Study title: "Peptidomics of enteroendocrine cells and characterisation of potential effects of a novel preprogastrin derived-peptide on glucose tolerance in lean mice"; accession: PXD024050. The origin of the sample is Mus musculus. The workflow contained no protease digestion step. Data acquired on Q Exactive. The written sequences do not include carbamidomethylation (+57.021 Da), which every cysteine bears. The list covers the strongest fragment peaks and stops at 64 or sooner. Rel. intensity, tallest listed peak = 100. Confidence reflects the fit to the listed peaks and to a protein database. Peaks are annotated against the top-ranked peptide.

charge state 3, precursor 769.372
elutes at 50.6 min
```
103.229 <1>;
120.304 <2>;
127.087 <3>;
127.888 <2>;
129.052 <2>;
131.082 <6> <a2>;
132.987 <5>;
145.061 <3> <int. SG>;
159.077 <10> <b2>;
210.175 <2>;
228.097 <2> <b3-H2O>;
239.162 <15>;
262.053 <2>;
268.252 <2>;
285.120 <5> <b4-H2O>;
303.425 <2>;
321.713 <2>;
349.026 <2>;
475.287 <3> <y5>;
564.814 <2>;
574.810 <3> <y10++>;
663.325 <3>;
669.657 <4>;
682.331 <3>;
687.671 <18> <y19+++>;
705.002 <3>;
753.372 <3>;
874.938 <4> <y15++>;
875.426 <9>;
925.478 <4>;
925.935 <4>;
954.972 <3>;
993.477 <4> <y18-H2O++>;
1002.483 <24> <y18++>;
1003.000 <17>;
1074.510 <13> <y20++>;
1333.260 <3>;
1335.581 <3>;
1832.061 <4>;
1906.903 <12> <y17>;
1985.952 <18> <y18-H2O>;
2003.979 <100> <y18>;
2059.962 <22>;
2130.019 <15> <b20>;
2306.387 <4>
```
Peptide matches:
* ASSGPGTNEDLEQRQFNKLGSA - 90%
Share of listed intensity explained: 64%; Observed mass: 2305.094 Da; Residues the ladder does not order: A1-S2, G6-T7, N8-E12, Q13-N17, K18-G20, S21-A22